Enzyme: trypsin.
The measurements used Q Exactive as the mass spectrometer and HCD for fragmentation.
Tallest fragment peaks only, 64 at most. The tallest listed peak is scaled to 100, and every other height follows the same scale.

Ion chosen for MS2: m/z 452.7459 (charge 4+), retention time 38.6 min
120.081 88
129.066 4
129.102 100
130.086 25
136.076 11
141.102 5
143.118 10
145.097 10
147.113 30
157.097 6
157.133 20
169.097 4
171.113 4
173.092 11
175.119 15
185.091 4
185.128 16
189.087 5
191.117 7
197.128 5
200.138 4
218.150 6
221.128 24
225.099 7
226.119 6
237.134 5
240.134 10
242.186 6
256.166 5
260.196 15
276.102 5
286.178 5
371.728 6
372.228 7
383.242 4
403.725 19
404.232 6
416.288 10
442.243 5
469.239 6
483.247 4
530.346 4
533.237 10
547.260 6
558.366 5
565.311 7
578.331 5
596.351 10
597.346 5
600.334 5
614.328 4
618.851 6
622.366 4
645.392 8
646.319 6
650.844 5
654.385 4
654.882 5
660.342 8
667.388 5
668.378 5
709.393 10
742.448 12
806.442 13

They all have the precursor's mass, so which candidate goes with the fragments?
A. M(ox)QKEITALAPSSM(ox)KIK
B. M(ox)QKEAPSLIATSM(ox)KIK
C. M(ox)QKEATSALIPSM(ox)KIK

Answer: A
Tally of matched b and y ions: 10 for A, 5 for B and 5 for C.

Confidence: 0.99
What each peak is: 129.102 y(1)-H2O, 130.086 y(1)-NH3, 147.113 y(1), 237.134 y(6)³⁺, 242.186 y(2)-H2O, 256.166 int. ALA, 260.196 y(2), 276.102 b(2), 286.178 int. ITA, 371.728 y(7)-CH4SO²⁺, 403.725 y(7)²⁺, 469.239 b(4)-CH4SO, 533.237 b(4), 622.366 y(5), 645.392 y(6)-CH4SO, 646.319 b(5), 660.342 int. PSSM(ox)KI, 709.393 y(6), 742.448 y(7)-CH4SO, 806.442 y(7)